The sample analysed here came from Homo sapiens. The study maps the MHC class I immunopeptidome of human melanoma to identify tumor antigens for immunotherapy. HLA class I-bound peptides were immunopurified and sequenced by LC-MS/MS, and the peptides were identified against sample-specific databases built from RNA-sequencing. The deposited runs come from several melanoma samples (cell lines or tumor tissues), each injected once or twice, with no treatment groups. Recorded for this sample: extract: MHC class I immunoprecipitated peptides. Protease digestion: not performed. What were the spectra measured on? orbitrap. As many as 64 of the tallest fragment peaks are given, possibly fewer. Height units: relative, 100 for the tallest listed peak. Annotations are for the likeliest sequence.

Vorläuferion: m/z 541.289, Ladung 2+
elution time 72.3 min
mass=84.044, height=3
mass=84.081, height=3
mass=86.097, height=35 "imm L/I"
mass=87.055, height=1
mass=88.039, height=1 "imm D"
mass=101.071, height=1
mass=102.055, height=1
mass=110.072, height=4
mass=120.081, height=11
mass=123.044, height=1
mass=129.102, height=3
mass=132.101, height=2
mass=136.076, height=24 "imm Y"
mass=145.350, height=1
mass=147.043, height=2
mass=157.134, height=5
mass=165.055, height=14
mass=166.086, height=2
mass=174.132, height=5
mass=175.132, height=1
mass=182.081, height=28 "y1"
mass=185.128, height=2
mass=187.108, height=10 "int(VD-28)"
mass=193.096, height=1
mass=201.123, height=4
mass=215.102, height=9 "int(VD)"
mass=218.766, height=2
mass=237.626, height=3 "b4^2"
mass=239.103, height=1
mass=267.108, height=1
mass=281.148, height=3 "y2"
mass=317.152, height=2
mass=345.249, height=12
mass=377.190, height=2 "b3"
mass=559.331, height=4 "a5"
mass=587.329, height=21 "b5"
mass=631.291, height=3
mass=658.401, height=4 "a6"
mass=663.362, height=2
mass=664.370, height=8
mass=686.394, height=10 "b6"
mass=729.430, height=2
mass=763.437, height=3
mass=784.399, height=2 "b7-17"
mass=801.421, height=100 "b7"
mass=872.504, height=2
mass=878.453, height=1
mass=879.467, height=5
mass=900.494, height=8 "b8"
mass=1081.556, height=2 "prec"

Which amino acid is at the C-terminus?
Tyrosine, written Y.

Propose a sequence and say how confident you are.
RYGPIVDVY
Chance of being right: 99%
Could also be: none

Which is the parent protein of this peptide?
Serine/arginine-rich splicing factor 10 (SRSF10, O75494), residues 32 to 40 (other genes whose proteins hold it: 1).

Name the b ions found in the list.
b3, b4, b5, b6, b7 and b8.